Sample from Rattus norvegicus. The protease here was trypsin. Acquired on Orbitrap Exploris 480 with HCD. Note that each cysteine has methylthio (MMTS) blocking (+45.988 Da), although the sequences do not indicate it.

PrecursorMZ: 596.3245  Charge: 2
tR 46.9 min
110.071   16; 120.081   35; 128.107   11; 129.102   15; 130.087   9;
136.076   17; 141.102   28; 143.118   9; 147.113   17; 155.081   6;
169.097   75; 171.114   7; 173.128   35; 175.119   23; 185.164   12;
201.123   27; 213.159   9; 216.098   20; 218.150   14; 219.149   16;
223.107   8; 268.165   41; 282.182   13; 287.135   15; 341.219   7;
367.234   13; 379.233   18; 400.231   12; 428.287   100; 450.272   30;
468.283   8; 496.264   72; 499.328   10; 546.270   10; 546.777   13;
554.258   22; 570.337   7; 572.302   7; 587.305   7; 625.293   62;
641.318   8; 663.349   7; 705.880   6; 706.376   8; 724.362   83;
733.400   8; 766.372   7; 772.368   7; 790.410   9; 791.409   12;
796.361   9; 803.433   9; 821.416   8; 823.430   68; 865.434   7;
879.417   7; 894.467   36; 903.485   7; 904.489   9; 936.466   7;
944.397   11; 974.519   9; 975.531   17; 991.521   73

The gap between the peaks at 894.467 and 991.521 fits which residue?
The interval measures 97.054 and matches proline (P), residue mass 97.053.

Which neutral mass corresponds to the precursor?
The neutral mass is 1190.634 Da, from (m/z − 1.00728) × 2.

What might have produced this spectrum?
1. VTPAVVAYSER (prob. 99%)

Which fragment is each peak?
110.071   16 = unknown; 120.081   35 = unknown; 128.107   11 = unknown; 129.102   15 = unknown; 130.087   9 = unknown;
136.076   17 = Y immonium; 141.102   28 = int. PA-CO; 143.118   9 = int. AV-CO; 147.113   17 = unknown; 155.081   6 = unknown;
169.097   75 = int. PA; 171.114   7 = int. AV; 173.128   35 = a(2); 175.119   23 = y(1); 185.164   12 = unknown;
201.123   27 = b(2); 213.159   9 = unknown; 216.098   20 = unknown; 218.150   14 = unknown; 219.149   16 = unknown;
223.107   8 = unknown; 268.165   41 = int. PAV; 282.182   13 = unknown; 287.135   15 = y(2)-NH3; 341.219   7 = int. AVVA;
367.234   13 = int. PAVV; 379.233   18 = unknown; 400.231   12 = unknown; 428.287   100 = unknown; 450.272   30 = b(5)-H2O;
468.283   8 = b(5); 496.264   72 = y(9)++; 499.328   10 = unknown; 546.270   10 = unknown; 546.777   13 = unknown;
554.258   22 = y(4); 570.337   7 = unknown; 572.302   7 = unknown; 587.305   7 = unknown; 625.293   62 = y(5);
641.318   8 = unknown; 663.349   7 = unknown; 705.880   6 = unknown; 706.376   8 = unknown; 724.362   83 = y(6);
733.400   8 = unknown; 766.372   7 = unknown; 772.368   7 = unknown; 790.410   9 = unknown; 791.409   12 = unknown;
796.361   9 = unknown; 803.433   9 = unknown; 821.416   8 = unknown; 823.430   68 = y(7); 865.434   7 = unknown;
879.417   7 = unknown; 894.467   36 = y(8); 903.485   7 = unknown; 904.489   9 = unknown; 936.466   7 = unknown;
944.397   11 = unknown; 974.519   9 = unknown; 975.531   17 = unknown; 991.521   73 = y(9)

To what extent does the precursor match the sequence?
+4.1 ppm, based on a calculated m/z of 596.3220.

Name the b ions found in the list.
b2 and b5.

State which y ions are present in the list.
y1, y4, y5, y6, y7, y8 and y9.